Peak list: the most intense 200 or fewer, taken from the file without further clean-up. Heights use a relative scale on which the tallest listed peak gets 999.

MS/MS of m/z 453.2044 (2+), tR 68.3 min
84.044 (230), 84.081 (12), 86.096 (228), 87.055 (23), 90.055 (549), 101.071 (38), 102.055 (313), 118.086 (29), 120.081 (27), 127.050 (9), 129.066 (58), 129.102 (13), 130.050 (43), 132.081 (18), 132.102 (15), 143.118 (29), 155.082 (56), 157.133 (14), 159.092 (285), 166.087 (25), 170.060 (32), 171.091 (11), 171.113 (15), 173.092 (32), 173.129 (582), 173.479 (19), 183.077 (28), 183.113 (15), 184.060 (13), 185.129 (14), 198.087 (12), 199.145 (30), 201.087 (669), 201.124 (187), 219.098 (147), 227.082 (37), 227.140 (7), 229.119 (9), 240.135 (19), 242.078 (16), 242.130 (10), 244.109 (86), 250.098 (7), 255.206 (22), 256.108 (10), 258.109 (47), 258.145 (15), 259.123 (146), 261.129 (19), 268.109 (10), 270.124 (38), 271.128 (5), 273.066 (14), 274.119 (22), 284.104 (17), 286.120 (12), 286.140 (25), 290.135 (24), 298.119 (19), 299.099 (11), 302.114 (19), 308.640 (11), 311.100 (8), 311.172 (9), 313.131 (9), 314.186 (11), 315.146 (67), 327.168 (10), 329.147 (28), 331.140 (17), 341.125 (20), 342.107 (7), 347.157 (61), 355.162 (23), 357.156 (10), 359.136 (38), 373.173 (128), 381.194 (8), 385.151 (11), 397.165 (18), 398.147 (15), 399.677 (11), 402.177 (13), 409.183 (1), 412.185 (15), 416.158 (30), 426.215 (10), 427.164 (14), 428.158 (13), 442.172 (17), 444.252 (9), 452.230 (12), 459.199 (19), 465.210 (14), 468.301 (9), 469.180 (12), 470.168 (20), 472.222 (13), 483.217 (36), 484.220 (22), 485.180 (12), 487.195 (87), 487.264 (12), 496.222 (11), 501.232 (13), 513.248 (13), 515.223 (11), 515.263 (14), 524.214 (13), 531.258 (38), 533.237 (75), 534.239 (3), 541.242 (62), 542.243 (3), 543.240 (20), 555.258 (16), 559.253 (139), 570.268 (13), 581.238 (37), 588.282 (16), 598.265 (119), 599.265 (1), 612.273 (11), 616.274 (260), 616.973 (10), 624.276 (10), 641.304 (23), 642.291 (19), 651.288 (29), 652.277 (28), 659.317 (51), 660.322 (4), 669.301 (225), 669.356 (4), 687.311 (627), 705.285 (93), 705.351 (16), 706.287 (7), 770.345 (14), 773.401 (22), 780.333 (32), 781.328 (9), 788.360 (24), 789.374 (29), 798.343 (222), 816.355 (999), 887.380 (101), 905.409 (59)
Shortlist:
1. SLGDWGAEA (99%)
Modifications: none
Elemental formula: C39H56N10O15
Monoisotopic mass: 904.3927 Da
Mass error: +1.7 ppm
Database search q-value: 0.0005
Fragment annotation: 90.055 is y1, 219.098 is y2, 290.135 is y3, 347.157 is y4, 533.237 is y5, 705.285 is y7, 201.124 is b2, 258.145 is b3, 373.173 is b4, 559.253 is b5, 616.274 is b6, 687.311 is b7, 816.355 is b8, 201.087 is y2-H2O, 329.147 is y4-H2O, 515.223 is y5-H2O, 183.113 is b2-H2O, 240.135 is b3-H2O, 355.162 is b4-H2O, 541.242 is b5-H2O, 598.265 is b6-H2O, 669.301 is b7-H2O, 798.343 is b8-H2O, 173.129 is a2, 531.258 is a5, 588.282 is a6, 659.317 is a7, 788.360 is a8, 905.409 is p, 101.071 is int(GA-CO), 129.066 is int(GA), 143.118 is int(LG-CO), 171.113 is int(LG), 244.109 is int(WG), 258.109 is int(GAE), 274.119 is int(DW-CO), 286.140 is int(LGD), 302.114 is int(DW), 315.146 is int(WGA), 359.136 is int(GDW), 416.158 is int(GDWG), 472.222 is int(LGDW), 84.044 is imm(E-H2O), 86.096 is imm(L/I), 102.055 is imm(E), 159.092 is imm(W), 534.239 is y5 13C, 542.243 is b5-H2O 13C, 599.265 is b6-H2O 13C, 660.322 is a7 13C, 706.287 is y7 13C

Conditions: organism=Homo sapiens. Conditions of this sample: run type: fraction series; strain: SK-N-MC expressing HLA-A*02:01; material: cells; health: Ewing sarcoma; treatment: untreated; extract: HLA class I peptides (bb7.2 immunoprecipitation); fraction: 9. A protease was not used on the sample before the peptides were measured. The instrument in this experiment was Orbitrap Fusion.